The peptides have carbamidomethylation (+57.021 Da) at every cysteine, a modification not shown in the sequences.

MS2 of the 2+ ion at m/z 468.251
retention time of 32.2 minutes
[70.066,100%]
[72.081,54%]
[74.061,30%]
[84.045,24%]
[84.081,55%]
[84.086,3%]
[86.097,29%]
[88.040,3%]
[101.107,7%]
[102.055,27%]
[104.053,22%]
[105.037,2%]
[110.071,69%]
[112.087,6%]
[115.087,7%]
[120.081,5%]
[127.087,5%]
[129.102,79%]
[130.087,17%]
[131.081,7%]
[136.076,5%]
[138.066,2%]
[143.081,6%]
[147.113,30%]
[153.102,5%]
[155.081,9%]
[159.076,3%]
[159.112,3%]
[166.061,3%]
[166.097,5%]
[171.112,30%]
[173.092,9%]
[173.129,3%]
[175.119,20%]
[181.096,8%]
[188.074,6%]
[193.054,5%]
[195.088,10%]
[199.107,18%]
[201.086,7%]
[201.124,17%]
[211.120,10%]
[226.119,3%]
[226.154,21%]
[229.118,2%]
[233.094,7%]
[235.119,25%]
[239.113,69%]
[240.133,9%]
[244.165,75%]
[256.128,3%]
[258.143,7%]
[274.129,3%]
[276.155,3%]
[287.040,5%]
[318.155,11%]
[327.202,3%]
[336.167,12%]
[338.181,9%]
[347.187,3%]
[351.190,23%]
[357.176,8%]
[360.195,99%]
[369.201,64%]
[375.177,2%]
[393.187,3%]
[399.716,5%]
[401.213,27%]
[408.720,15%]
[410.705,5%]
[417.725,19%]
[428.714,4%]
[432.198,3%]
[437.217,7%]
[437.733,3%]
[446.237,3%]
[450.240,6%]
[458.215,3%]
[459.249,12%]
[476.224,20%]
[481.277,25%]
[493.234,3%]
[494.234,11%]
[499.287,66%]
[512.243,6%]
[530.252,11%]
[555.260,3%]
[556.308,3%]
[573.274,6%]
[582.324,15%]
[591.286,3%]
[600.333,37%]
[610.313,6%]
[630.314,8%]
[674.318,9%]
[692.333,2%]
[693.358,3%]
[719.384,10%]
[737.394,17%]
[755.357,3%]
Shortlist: {"TPHTPGTPK": "99%"}
Calculated mass: 934.4872 Da
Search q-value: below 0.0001
Neutral mass: 934.487 Da
Order not fixed by the main ion series: P5-G6
Marked peaks: 147.113 -> y1; 244.165 -> y2; 499.287 -> y5; 600.333 -> y6; 737.394 -> y7; 369.201 -> y7^2; 417.725 -> y8^2; 199.107 -> b2; 336.167 -> b3; 437.217 -> b4; 591.286 -> b6; 692.333 -> b7; 129.102 -> y1-H2O; 130.087 -> y1-NH3; 226.154 -> y2-H2O; 327.202 -> y3-H2O; 481.277 -> y5-H2O; 582.324 -> y6-H2O; 719.384 -> y7-H2O; 360.195 -> y7-H2O^2; 408.720 -> y8-H2O^2; 181.096 -> b2-H2O; 318.155 -> b3-H2O; 573.274 -> b6-H2O; 674.318 -> b7-H2O; 74.061 -> a1; 171.112 -> a2; 459.249 -> precursor-H2O^2; 127.087 -> int. PG-CO; 131.081 -> int. GT-CO; 155.081 -> int. PG; 159.076 -> int. GT; 211.120 -> int. HT-CO; 235.119 -> int. PH; 239.113 -> int. HT; 256.128 -> int. TPG; 357.176 -> int. TPGT; 393.187 -> int. HTPG; 70.066 -> immonium P; 84.081 -> immonium K-NH3; 101.107 -> immonium K; 110.071 -> immonium H

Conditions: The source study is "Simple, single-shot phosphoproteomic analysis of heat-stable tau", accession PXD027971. Organisms in this study: Macaca mulatta and Rattus norvegicus. Recorded for this sample: material: dorsolateral prefrontal cortex; time: 19.5 years of age; age group: aged, low tau phosphorylation; extract: heat-stable fraction, total lysate (unenriched). The protease used was trypsin. MS used: Q Exactive.